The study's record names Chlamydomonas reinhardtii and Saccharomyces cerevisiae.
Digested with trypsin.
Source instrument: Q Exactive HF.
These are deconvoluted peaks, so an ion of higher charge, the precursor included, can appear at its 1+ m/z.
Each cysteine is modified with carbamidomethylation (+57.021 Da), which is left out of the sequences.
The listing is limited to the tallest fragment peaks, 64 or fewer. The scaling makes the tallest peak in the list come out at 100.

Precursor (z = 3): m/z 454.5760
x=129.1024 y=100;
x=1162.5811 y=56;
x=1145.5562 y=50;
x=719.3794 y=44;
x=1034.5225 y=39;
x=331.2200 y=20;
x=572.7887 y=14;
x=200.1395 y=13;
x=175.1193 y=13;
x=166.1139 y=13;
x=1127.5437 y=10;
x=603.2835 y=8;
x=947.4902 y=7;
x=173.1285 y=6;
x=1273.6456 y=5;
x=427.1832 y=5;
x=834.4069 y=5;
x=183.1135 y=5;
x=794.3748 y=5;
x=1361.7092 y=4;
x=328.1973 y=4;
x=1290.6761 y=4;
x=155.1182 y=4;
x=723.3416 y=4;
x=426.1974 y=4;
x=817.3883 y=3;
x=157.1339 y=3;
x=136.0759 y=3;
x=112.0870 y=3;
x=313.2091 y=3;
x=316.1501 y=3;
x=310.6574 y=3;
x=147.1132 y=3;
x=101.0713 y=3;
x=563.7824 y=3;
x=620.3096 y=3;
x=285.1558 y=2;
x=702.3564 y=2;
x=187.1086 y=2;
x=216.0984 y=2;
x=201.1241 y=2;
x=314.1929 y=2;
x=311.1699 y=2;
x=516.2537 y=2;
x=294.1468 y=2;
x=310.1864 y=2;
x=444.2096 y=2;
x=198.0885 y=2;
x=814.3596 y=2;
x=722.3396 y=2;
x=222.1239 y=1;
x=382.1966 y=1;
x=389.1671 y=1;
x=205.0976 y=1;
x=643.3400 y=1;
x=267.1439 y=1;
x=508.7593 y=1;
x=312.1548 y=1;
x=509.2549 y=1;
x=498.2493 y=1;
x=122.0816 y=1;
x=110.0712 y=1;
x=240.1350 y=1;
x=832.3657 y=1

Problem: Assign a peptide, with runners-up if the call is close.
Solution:
  AKQSLDVSSDRR [near certain]

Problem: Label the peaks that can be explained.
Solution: 1162.5811 y10, 1145.5562 y10-NH3, 719.3794 y6, 1034.5225 y9, 331.2200 y2, 572.7887 y10-H2O(2+), 200.1395 b2, 175.1193 y1, 166.1139 y2(2+), 603.2835 y5-NH3, 947.4902 y8, 173.1285 internal-SL-CO, 1273.6456 y11-NH3, 834.4069 y7, 183.1135 b2-NH3, 1361.7092 precursor, 328.1973 b3, 1290.6761 y11, 112.0870 immonium R-NH3, 313.2091 y2-H2O, 316.1501 internal-SLD, 310.6574 y5(2+), 101.0713 immonium Q, 620.3096 y5, 702.3564 y6-NH3, 187.1086 internal-VS, 216.0984 internal-QS, 201.1241 internal-SL, 314.1929 y2-NH3, 311.1699 b3-NH3, 516.2537 b10(2+), 310.1864 b3-H2O, 444.2096 internal-QSLD, 198.0885 internal-QS-H2O, 389.1671 internal-DVSS, 643.3400 b6, 267.1439 y4(2+), 508.7593 y9-H2O(2+), 509.2549 y9-NH3(2+)

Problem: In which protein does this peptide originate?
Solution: Large ribosomal subunit protein uL24A (RPL26A, P05743, Saccharomyces cerevisiae), residues 2 to 13; it is shared, with other genes numbering 1.

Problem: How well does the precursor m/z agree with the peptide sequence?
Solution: By calculation the m/z is 454.5759, which means an error of +0.2 ppm.